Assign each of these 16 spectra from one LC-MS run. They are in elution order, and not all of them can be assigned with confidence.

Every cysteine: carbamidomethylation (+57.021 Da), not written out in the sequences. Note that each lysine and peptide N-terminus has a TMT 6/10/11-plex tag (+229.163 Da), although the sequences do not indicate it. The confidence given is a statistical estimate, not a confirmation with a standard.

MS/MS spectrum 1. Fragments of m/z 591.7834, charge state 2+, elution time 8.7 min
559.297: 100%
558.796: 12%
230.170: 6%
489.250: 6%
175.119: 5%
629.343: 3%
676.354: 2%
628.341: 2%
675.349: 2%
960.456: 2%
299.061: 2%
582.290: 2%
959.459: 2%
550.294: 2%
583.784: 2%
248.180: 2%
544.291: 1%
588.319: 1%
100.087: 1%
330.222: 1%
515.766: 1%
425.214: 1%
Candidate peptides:
- EYHAM[Oxidation]MR: outside chance, 30%
- EYHAMM[Oxidation]R: outside chance, 25%
Annotated peaks (best match):
y1+: 175.12
tag ion: 230.17

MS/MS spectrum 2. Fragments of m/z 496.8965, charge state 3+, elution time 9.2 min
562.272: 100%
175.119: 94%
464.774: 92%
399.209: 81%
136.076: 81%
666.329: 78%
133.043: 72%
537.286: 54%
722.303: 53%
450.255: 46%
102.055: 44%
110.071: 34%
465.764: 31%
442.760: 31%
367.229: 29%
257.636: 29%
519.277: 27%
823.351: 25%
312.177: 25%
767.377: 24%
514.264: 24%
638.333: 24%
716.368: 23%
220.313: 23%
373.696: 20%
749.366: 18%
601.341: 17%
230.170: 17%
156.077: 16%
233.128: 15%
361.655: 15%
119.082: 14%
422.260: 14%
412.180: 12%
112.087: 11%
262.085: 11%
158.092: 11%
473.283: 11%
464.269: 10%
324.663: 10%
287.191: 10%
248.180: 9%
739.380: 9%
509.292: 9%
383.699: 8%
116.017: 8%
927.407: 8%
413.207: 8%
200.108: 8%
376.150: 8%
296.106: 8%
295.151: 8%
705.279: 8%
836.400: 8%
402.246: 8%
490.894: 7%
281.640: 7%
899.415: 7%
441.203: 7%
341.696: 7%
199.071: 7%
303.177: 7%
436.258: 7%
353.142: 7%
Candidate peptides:
- GYSETCYSHR: secure, 99%
Annotated peaks:
Imm-E: 102.06
Imm-H: 110.07
Imm-R-NH3: 112.09
Imm-C(cam): 133.04
Imm-Y: 136.08
y1-NH3+: 158.09
y1+: 175.12
y3++: 200.11
tag ion: 230.17
int. TC: 262.09
y4++: 281.64
b1+: 287.19
y2-NH3+: 295.15
y2+: 312.18
y5-NH3++: 353.14
y5++: 361.66
y3+: 399.21
y6++: 412.18
a2+: 422.26
b2+: 450.26
p-H2O+++: 490.89
a3+: 509.29
b3-H2O+: 519.28
b3+: 537.29
y4+: 562.27
a4+: 638.33
b4+: 666.33
y5-NH3+: 705.28
y5+: 722.30
a5+: 739.38
b5-H2O+: 749.37
b5+: 767.38
y6+: 823.35
a6+: 899.42
b6+: 927.41
Another precursor seems to contribute: HM[Oxidation]PYDQAVQR [z=3] - y2+ 303.18, y3+ 402.25, y4+ 473.28, b2+ 514.26, y5+ 601.34, y6+ 716.37

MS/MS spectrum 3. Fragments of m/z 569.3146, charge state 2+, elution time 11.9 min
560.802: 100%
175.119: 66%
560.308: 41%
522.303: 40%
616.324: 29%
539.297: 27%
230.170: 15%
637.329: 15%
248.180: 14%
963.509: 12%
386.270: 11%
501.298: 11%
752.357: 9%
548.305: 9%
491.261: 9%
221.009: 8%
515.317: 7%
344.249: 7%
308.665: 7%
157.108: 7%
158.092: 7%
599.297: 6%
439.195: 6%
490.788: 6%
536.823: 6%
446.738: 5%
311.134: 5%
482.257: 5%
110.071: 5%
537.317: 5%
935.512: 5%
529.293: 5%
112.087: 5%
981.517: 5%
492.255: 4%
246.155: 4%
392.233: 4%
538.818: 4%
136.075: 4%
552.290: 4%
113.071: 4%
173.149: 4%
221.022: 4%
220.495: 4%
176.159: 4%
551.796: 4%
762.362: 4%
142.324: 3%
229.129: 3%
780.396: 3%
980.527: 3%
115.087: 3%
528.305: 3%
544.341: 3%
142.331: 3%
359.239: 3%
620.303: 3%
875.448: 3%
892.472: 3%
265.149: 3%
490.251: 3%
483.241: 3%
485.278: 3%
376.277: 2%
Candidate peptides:
- RDDYLAR: secure, 99%
Annotated peaks:
Imm-R-NH3: 112.09
Imm-Y: 136.08
y1-H2O+: 157.11
y1-NH3+: 158.09
y1+: 175.12
y2-NH3+: 229.13
tag ion: 230.17
y2+: 246.16
y3+: 359.24
b1+: 386.27
b5++: 446.74
b6++: 482.26
b2+: 501.30
y4+: 522.30
p-H2O++: 560.31
p-NH3++: 560.80
b3-NH3+: 599.30
b3+: 616.32
y5-NH3+: 620.30
y5+: 637.33
y6+: 752.36
b4-NH3+: 762.36
b5-NH3+: 875.45
b5+: 892.47
a6+: 935.51
b6+: 963.51

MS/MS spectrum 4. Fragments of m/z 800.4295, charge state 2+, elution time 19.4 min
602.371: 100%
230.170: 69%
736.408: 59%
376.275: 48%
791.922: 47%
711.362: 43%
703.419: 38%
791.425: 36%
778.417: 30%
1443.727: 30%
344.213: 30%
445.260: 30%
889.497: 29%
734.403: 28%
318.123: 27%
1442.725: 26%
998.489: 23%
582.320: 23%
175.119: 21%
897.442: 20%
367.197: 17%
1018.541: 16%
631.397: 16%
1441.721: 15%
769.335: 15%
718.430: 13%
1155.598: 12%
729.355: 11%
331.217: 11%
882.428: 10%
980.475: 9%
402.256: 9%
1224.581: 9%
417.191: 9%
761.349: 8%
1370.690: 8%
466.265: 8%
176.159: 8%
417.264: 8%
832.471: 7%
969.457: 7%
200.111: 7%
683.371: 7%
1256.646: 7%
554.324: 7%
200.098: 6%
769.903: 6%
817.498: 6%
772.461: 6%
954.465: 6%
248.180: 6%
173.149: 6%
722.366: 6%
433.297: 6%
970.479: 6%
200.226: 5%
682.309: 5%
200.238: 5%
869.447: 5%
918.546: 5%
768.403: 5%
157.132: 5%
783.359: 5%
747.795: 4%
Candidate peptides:
- NTHEWTPEK: secure, 99%
Annotated peaks:
tag ion: 230.17
b1+: 344.21
y1+: 376.28
a2+: 417.26
b2+: 445.26
a3+: 554.32
b3+: 582.32
y3+: 602.37
a4+: 683.37
y4+: 703.42
b4+: 711.36
p-H2O++: 791.43
p-NH3++: 791.92
a5+: 869.45
y5+: 889.50
b5+: 897.44
b6-H2O+: 980.48
b6+: 998.49
y6+: 1018.54
y7+: 1155.60
b8+: 1224.58
y8+: 1256.65

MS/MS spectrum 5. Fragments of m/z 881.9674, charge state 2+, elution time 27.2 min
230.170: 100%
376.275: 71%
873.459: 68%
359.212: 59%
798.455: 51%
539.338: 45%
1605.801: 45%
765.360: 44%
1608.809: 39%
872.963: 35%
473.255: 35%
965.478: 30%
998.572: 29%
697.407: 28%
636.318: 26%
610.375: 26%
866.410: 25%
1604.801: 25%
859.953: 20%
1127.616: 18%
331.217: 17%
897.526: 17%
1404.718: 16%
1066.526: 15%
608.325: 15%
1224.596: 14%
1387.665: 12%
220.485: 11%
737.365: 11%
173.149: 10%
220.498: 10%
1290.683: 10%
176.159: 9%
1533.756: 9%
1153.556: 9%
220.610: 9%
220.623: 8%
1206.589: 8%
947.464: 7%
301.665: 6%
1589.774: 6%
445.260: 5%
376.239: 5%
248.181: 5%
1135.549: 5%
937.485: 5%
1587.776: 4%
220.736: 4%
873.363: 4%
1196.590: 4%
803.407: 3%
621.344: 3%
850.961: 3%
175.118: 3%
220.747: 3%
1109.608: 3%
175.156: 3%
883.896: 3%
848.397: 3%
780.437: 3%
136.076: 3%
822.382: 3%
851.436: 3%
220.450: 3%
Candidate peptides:
- ENYETVTSAYK: secure, 99%
Annotated peaks:
Imm-Y: 136.08
tag ion: 230.17
a1+: 331.22
b1+: 359.21
y1+: 376.28
a2+: 445.26
b2+: 473.26
y2+: 539.34
a3+: 608.33
y3+: 610.38
b3+: 636.32
y4+: 697.41
a4+: 737.37
b4+: 765.36
y5-H2O+: 780.44
y5+: 798.46
b5-H2O+: 848.40
b5+: 866.41
p-H2O++: 872.96
p-NH3++: 873.46
y6+: 897.53
a6+: 937.49
b6-H2O+: 947.46
b6+: 965.48
y7+: 998.57
b7+: 1066.53
y8-H2O+: 1109.61
y8+: 1127.62
b8-H2O+: 1135.55
b8+: 1153.56
b9-H2O+: 1206.59
b9+: 1224.60
y9+: 1290.68
b10+: 1387.67
y10+: 1404.72

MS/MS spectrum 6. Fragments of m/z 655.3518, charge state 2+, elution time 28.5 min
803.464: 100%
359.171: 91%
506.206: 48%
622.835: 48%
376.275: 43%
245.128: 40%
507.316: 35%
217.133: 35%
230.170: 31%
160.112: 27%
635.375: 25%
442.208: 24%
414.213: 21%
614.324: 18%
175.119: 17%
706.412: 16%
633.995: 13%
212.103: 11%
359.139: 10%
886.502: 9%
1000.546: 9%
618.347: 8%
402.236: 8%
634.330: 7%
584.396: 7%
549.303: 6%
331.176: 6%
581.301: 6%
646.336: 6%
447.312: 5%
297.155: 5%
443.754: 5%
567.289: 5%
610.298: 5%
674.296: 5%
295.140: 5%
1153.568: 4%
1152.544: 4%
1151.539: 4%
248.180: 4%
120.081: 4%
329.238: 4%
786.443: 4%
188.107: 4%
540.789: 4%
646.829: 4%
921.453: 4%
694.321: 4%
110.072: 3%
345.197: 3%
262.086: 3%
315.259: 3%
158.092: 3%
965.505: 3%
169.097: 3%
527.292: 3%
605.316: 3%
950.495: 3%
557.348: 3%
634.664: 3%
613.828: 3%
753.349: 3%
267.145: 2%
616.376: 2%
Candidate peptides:
- DGYELNLTR: probable, 90%
Annotated peaks:
y1-NH3+: 158.09
y1+: 175.12
tag ion: 230.17
b1+: 345.20
y5+: 616.38
b4+: 694.32
b6+: 921.45
y8+: 965.51

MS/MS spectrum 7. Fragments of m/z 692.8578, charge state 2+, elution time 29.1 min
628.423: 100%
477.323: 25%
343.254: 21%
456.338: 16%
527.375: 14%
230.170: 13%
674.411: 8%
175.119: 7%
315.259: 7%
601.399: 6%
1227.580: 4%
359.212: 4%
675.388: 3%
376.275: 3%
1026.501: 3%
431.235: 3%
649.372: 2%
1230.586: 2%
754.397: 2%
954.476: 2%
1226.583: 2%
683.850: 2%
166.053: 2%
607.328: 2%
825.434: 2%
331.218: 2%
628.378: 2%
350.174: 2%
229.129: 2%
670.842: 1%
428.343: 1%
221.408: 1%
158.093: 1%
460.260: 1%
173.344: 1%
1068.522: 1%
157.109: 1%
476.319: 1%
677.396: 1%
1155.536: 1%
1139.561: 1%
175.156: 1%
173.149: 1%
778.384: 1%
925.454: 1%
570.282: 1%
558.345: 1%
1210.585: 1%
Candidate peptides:
- ETFFAENAAR: probable, 90%
Annotated peaks:
y1-H2O+: 157.11
y1-NH3+: 158.09
y1+: 175.12
y2-NH3+: 229.13
tag ion: 230.17
a1+: 331.22
b1+: 359.21
y4+: 431.24
b2+: 460.26
b3+: 607.33
p-H2O++: 683.85
b4+: 754.40
y7+: 778.38
b5+: 825.43
y8+: 925.45
b6+: 954.48
y9+: 1026.50
b7+: 1068.52
b8+: 1139.56
b9+: 1210.59

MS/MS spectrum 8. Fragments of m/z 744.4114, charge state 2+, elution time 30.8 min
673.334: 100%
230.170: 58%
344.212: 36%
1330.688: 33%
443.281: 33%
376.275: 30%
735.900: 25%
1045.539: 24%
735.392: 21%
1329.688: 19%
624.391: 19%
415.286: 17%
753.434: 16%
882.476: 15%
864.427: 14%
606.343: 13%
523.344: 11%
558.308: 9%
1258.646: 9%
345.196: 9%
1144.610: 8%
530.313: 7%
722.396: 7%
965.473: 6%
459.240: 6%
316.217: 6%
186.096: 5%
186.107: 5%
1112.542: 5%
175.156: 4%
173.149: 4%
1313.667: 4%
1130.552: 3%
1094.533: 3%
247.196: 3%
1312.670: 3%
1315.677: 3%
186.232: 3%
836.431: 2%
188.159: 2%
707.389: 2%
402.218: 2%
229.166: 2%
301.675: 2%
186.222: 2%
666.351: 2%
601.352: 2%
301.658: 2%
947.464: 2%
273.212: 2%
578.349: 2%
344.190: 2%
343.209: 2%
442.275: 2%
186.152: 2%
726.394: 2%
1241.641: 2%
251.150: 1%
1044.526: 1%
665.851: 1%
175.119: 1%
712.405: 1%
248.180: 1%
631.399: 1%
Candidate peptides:
- NVYEETFK: secure, 99%
Annotated peaks:
tag ion: 230.17
a1+: 316.22
b1+: 344.21
y1+: 376.28
a2+: 415.29
b2+: 443.28
y2+: 523.34
a3+: 578.35
b3+: 606.34
y3+: 624.39
a4+: 707.39
b4+: 735.39
p-NH3++: 735.90
y4+: 753.43
a5+: 836.43
b5+: 864.43
y5+: 882.48
b6-H2O+: 947.46
b6+: 965.47
y6+: 1045.54
b7-H2O+: 1094.53
b7+: 1112.54
y7+: 1144.61

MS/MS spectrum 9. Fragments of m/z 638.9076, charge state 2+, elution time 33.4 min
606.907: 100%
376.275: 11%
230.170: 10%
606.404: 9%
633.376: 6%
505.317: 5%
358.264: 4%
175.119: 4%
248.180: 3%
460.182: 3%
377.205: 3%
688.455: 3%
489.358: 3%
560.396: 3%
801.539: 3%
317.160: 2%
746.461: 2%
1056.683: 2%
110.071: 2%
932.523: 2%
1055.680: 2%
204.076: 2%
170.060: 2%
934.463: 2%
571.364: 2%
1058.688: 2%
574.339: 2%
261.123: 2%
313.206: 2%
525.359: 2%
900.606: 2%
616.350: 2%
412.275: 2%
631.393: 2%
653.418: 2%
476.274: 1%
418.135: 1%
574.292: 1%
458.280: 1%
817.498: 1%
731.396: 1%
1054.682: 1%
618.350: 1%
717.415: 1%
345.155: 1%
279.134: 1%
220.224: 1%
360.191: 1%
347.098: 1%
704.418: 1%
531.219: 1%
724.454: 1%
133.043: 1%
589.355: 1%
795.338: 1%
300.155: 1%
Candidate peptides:
- M[Oxidation]VIQALK: probable, 90%
Annotated peaks:
tag ion: 230.17
y1-H2O+: 358.26
y1+: 376.28
b1+: 377.21
b2-CH4SO+: 412.28
b2+: 476.27
y2+: 489.36
b3-CH4SO+: 525.36
y3+: 560.40
b3+: 589.36
p-CH4SO++: 606.91
b4-CH4SO+: 653.42
y4+: 688.46
b4+: 717.42
b5-CH4SO+: 724.45
y5+: 801.54
y6+: 900.61

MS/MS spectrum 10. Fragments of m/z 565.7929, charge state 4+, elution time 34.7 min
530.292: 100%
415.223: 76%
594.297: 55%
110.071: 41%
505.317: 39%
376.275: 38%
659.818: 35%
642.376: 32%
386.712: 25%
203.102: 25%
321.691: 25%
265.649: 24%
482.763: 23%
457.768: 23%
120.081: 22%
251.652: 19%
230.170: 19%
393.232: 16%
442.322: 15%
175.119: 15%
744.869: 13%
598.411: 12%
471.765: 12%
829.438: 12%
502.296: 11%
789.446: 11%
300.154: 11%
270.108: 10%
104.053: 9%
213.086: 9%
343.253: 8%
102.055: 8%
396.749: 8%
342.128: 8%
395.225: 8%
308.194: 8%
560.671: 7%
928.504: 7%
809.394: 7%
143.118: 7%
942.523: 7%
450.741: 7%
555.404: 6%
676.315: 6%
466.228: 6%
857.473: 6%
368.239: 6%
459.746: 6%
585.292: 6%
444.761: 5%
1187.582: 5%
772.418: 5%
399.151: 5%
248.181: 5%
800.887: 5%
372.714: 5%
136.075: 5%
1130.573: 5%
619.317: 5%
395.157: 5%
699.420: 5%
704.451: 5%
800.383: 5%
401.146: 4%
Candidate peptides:
- YHIEGIMGPDEFHEK: secure, 99%
Annotated peaks:
Imm-E: 102.06
Imm-M: 104.05
Imm-H: 110.07
Imm-F: 120.08
Imm-Y: 136.08
int. PD: 213.09
tag ion: 230.17
b2++: 265.65
int. GPD: 270.11
int. IEG: 300.15
y3++: 321.69
int. PDE: 342.13
y1+: 376.28
b4++: 386.71
b1+: 393.23
y4++: 395.23
int. GPDE: 399.15
int. MGPD: 401.15
b5++: 415.22
y5-H2O++: 450.74
y5++: 459.75
b6++: 471.77
a2+: 502.30
y2+: 505.32
b2+: 530.29
y8-H2O++: 585.29
y8++: 594.30
y3+: 642.38
y9++: 659.82
y11++: 744.87
b4+: 772.42
y4+: 789.45
y12-H2O++: 800.38
b12-H2O++: 800.89
y12++: 809.39
b5+: 829.44
b6+: 942.52
p++: 1130.57
y8+: 1187.58

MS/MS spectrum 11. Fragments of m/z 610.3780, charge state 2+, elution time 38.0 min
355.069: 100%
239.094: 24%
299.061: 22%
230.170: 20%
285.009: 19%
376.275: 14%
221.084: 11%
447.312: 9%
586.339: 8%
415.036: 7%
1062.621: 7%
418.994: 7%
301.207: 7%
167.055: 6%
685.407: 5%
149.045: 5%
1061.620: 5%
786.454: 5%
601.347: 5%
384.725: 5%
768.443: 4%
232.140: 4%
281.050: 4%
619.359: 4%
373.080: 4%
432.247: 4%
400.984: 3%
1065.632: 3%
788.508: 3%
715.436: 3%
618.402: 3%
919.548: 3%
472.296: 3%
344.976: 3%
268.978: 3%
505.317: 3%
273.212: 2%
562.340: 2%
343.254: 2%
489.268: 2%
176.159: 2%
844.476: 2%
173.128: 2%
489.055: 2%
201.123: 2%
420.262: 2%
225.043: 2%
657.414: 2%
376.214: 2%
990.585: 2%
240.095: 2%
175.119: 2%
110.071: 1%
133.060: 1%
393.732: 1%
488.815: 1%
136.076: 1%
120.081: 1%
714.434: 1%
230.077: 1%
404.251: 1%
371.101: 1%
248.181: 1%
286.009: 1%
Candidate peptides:
- AMGLLEK: probable, 90%
Annotated peaks:
tag ion: 230.17
a1+: 273.21
b1+: 301.21
y1+: 376.28
a2+: 404.25
b2+: 432.25
b3+: 489.27
y2+: 505.32
y3+: 618.40
b5+: 715.44
y5+: 788.51
b6+: 844.48
y6+: 919.55

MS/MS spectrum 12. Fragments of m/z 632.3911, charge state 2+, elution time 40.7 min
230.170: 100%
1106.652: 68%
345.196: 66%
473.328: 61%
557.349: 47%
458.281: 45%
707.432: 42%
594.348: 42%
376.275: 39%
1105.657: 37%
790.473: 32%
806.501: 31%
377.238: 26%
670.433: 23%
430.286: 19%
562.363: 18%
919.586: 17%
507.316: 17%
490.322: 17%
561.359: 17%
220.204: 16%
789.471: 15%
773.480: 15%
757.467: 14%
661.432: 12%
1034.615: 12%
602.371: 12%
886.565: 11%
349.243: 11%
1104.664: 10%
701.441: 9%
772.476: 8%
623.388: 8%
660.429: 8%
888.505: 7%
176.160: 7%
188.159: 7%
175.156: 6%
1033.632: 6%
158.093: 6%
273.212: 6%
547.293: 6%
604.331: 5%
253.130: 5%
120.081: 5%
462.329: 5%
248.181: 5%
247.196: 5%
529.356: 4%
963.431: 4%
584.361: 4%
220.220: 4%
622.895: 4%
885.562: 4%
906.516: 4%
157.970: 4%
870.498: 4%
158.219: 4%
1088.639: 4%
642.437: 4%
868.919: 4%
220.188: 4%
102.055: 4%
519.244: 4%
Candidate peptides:
- DIVLSMK: secure, 99%
Annotated peaks:
tag ion: 230.17
b1+: 345.20
y1+: 376.28
a2+: 430.29
b2+: 458.28
y2+: 507.32
a3+: 529.36
b3+: 557.35
y3+: 594.35
p-H2O++: 623.39
a4+: 642.44
b4+: 670.43
y4+: 707.43
b5+: 757.47
y5-NH3+: 789.47
y5+: 806.50
b6-H2O+: 870.50
b6+: 888.51
y6+: 919.59

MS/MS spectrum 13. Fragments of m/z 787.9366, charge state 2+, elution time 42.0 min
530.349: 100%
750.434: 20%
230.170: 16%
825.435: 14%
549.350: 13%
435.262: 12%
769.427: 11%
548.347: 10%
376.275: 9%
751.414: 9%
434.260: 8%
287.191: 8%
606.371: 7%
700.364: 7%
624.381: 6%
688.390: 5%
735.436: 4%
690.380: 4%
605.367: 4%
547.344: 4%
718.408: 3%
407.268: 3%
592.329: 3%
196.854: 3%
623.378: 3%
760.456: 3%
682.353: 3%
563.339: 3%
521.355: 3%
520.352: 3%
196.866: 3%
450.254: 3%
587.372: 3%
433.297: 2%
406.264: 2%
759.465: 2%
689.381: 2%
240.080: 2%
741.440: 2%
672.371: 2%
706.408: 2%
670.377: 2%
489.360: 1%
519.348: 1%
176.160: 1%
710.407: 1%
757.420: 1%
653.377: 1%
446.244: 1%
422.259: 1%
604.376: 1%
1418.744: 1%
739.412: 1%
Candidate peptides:
- GYLFDPGYGK: secure, 99%
Annotated peaks:
tag ion: 230.17
b1+: 287.19
y1+: 376.28
a2+: 422.26
y2+: 433.30
b2+: 450.25
b3+: 563.34
y4+: 653.38
b4+: 710.41
y5+: 750.43
b5+: 825.44

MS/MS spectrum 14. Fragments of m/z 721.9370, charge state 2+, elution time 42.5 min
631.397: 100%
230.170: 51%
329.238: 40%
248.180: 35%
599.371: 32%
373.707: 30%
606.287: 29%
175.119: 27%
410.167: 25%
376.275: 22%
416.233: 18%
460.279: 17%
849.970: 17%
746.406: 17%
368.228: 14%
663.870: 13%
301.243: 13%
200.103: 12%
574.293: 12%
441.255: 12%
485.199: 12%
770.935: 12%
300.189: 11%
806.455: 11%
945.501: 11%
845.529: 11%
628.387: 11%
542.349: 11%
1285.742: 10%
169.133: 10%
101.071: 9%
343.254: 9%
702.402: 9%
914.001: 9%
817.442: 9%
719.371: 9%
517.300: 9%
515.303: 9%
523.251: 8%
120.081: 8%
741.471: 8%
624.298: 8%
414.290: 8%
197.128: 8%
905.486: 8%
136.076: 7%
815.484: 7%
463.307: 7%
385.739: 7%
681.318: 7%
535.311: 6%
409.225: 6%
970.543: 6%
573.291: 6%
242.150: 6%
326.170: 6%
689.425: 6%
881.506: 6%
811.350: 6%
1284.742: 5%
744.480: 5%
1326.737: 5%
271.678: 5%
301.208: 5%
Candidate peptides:
- ADVIIYYK: probable, 90%
Annotated peaks:
Imm-Y: 136.08
tag ion: 230.17
b1+: 301.21
y1+: 376.28
b2+: 416.23
b3+: 515.30
b4+: 628.39
y3+: 702.40
b5+: 741.47
y4+: 815.48

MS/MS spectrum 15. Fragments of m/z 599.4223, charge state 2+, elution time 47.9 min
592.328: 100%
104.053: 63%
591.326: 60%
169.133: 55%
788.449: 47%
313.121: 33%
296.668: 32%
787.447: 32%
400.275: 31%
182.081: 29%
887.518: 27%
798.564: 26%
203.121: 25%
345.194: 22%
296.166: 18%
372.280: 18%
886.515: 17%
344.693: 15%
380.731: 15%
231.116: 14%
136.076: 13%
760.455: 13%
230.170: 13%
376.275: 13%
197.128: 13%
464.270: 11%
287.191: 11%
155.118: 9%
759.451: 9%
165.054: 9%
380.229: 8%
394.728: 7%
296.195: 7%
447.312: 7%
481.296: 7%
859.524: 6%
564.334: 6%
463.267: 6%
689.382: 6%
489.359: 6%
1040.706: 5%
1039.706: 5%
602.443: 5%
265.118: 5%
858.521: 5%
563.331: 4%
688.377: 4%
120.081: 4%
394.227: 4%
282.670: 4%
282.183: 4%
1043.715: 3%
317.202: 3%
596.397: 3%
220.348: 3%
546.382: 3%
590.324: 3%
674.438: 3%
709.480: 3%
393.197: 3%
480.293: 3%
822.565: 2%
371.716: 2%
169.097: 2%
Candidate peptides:
- GIPVLLK: probable, 90%
Annotated peaks:
tag ion: 230.17
b1+: 287.19
a2+: 372.28
y1+: 376.28
b2+: 400.28
y2+: 489.36
b4+: 596.40
y3+: 602.44
b5+: 709.48
y5+: 798.56
b6+: 822.57

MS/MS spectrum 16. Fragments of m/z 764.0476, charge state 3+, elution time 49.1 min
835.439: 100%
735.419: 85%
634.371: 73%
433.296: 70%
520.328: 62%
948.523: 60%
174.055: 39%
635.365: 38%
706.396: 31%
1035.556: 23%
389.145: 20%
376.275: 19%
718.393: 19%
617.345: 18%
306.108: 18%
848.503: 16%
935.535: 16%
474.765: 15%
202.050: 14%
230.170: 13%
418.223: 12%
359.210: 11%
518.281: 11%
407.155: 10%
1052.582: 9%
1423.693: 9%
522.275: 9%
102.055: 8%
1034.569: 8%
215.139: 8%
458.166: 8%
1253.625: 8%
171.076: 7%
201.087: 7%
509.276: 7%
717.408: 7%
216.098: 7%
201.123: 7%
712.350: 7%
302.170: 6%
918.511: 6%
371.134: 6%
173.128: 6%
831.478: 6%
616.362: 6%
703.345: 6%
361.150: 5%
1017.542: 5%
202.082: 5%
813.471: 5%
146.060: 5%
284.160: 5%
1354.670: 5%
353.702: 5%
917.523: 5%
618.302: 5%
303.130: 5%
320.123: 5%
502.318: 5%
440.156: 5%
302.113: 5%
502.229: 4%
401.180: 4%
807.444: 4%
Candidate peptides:
- CDLCGDEAEVVFHQLIR: uncertain, 60%
Annotated peaks:
Imm-E: 102.06
tag ion: 230.17
b3+: 618.30
y6+: 813.47

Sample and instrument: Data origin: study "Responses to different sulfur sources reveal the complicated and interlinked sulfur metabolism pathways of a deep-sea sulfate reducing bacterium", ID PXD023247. Biological source: Oceanidesulfovibrio marinus. Cleaved with trypsin. Spectra from Q Exactive Plus, fragmentation method HCD.